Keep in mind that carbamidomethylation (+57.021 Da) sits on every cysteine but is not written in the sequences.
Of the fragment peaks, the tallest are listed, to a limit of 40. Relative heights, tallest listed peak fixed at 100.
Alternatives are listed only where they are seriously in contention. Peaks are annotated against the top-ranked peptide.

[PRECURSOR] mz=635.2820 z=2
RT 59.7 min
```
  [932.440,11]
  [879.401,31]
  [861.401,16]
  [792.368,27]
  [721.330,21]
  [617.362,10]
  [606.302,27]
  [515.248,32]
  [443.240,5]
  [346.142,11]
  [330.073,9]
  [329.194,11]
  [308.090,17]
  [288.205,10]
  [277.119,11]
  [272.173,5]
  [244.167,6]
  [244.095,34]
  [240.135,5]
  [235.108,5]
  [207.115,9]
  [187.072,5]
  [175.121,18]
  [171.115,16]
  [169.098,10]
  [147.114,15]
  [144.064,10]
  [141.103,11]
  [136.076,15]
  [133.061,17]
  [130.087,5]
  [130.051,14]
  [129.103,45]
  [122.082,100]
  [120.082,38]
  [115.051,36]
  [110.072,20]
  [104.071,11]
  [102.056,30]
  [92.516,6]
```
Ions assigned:
175.121	y1+
272.173	y2+
329.194	y3+
443.240	y4+
606.302	y5+
721.330	y6+
792.368	y7+
879.401	y8+
115.051	b2+
244.095	b3+
102.056	imm(E)
120.082	imm(F)
136.076	imm(Y)
Match: GGEFSADYNGPR [0.99]
Modifications: none
Chemical formula: C54H76N16O20
Explained intensity: 40%
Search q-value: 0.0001
Neutral mass: 1268.549 Da
Order not fixed by the main ion series: none

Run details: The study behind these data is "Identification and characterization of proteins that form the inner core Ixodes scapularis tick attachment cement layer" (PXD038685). Species in the dataset: Ixodes scapularis and Oryctolagus cuniculus. Experimental condition: extract: urea protein extract, trypsin digest. Protein cleavage by trypsin. These spectra were measured on Q Exactive HF.